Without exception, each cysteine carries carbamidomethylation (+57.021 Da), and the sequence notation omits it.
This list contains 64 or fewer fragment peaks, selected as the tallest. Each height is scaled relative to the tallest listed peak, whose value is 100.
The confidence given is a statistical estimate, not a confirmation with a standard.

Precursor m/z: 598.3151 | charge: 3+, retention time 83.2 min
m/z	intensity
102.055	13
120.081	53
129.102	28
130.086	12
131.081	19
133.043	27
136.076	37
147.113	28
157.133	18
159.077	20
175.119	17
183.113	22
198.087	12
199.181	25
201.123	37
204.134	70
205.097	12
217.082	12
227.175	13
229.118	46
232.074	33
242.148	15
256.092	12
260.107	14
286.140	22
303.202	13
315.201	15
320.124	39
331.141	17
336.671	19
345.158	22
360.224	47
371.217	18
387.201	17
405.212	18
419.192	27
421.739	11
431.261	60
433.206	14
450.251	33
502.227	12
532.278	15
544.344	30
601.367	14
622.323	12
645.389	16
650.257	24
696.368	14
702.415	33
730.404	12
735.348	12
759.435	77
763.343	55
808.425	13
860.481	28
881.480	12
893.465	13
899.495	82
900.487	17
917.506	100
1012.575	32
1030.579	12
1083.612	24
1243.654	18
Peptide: IDGFVCAIGTGGTLAGVGK (0.99)
Modifications: only the fixed ones
Monoisotopic mass: 1791.9189 Da
Precursor mass error: +2.5 ppm
Explained intensity: 78%
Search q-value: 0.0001
Annotation:
Imm-F	120.081
y1-H2O	129.102
y1-NH3	130.086
GT-CO internal	131.081
Imm-C(cam)	133.043
y1	147.113
GT internal	159.077
a2	201.123
y2	204.134
GF internal	205.097
b2	229.118
CA internal	232.074
AIG internal	242.148
VC internal	260.107
b3	286.140
y3	303.202
DGF internal	320.124
VCA internal	331.141
CAI internal	345.158
y4	360.224
y9-H2O++	371.217
a4	405.212
DGFV internal	419.192
y10-H2O++	421.739
y5	431.261
b4	433.206
y11-H2O++	450.251
b5	532.278
y6	544.344
y14-H2O++	622.323
y7	645.389
y8	702.415
a7	735.348
y9	759.435
b7	763.343
y10	860.481
y11-H2O	899.495
y11	917.506
y12-H2O	1012.575
y12	1030.579
y13-H2O	1083.612
y14-H2O	1243.654

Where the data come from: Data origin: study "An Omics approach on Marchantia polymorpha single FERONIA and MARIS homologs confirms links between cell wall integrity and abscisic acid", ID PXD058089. Sample species: Marchantia polymorpha. Sample conditions: run type: fraction series; material: thallus with rhizoids; pooled conditions: Tak-1, Tak-2, Mpfer-1, Mpmri-1; extract: strong cation exchange fractionation; fraction: SCX fraction 7. Cleavage enzyme: trypsin. Instrument: Q Exactive Plus, HCD.